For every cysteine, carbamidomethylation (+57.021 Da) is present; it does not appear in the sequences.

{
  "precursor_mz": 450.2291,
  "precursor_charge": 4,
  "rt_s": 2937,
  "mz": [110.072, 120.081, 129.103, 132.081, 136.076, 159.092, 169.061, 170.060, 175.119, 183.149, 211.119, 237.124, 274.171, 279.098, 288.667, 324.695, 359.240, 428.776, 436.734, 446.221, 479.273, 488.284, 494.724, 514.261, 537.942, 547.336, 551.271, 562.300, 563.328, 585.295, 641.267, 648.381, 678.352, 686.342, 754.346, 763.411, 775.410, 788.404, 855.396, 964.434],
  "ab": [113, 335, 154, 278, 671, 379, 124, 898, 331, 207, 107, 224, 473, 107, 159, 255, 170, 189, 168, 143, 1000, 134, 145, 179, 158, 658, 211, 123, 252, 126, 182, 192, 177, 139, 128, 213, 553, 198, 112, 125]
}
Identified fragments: 175.119 is y1 +R, 547.336 is y4 +PFK, 274.171 is y4++, 648.381 is y5 +T, 324.695 is y5++, 763.411 is y6 +D, 514.261 is y8++ +TY, 537.942 is y13+++, 641.267 is b5-NH3, 754.346 is b6-NH3, 855.396 is b7-NH3, 279.098 is internal-YD, 120.081 is immonium F, 136.076 is immonium Y, 159.092 is immonium W
Match: WGREEITYDTPFKR
Est. probability: 90%
Formula: C82H120N22O24 | Cleavages seen: 6 of 13 | Protein's organism: Homo sapiens

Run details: The analysed material came from Homo sapiens. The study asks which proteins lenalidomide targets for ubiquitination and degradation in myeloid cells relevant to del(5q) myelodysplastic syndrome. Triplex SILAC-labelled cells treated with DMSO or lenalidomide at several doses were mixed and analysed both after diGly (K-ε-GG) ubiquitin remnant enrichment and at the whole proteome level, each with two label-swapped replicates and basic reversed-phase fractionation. Triplex SILAC-labelled cells treated with DMSO or lenalidomide; lysates digested, either anti-K-ε-GG (diGly) peptide enrichment or whole proteome; basic reversed-phase fractionation; LC-MS/MS on Q Exactive. Digest: trypsin. Note that fragmentation was by HCD.